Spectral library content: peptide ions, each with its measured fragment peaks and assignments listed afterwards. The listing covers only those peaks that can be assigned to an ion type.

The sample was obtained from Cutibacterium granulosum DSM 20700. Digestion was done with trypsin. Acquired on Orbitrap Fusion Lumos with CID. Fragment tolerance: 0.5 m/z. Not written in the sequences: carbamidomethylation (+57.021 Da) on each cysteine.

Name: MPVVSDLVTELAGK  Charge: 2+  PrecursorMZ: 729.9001
1032.59 : 100 (y10); 1131.67 : 56 (y11); 328.21 : 55 (b3)
664.59 : 42 (y13²⁺); 1033.57 : 39 (y10 isotope); 618.35 : 29 (y6)
1132.68 : 28 (y11 isotope); 717.47 : 28 (y7); 427.30 : 27 (b4)
945.61 : 26 (y9); 1230.81 : 22 (y12); 830.56 : 18 (y8)
629.37 : 15 (b6); 399.27 : 14 (a4); 1231.81 : 14 (y12 isotope)
841.47 : 12 (b8); 517.34 : 10 (y5); 388.31 : 10 (y4)
946.53 : 9 (y9 isotope); 514.31 : 8 (b5); 721.16 : 8 (prec-H2O²⁺)
742.49 : 8 (b7); 1327.84 : 7 (y13); 611.35 : 7 (b6-H2O)
619.31 : 6 (y6 isotope); 718.43 : 6 (y7 isotope); 1328.87 : 5 (y13 isotope)
831.56 : 5 (y8 isotope); 310.20 : 5 (b3-H2O); 275.20 : 5 (y3)
496.34 : 4 (b5-H2O); 1071.78 : 4 (b10); 1255.82 : 4 (b12)
1184.84 : 4 (b11); 1053.61 : 4 (b10-H2O)
Estimated confidence: 0.99

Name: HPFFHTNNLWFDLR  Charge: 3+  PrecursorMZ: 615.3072
288.18 : 100 (y2); 779.16 : 44 (b12²⁺); 736.42 : 37 (y5)
403.25 : 31 (y3); 721.28 : 29 (b11²⁺); 854.15 : 28 (y13²⁺)
550.34 : 23 (y4); 770.09 : 20 (b12-H2O²⁺); 554.78 : 18 (b9²⁺)
737.42 : 17 (y5 isotope); 265.12 : 14 (b4²⁺); 647.89 : 13 (b10²⁺)
498.38 : 12 (b8²⁺); 404.28 : 11 (y3 isotope); 805.60 : 10 (y12²⁺)
609.40 : 9 (prec-H2O³⁺); 570.03 : 7 (y13³⁺)
Estimated confidence: 0.99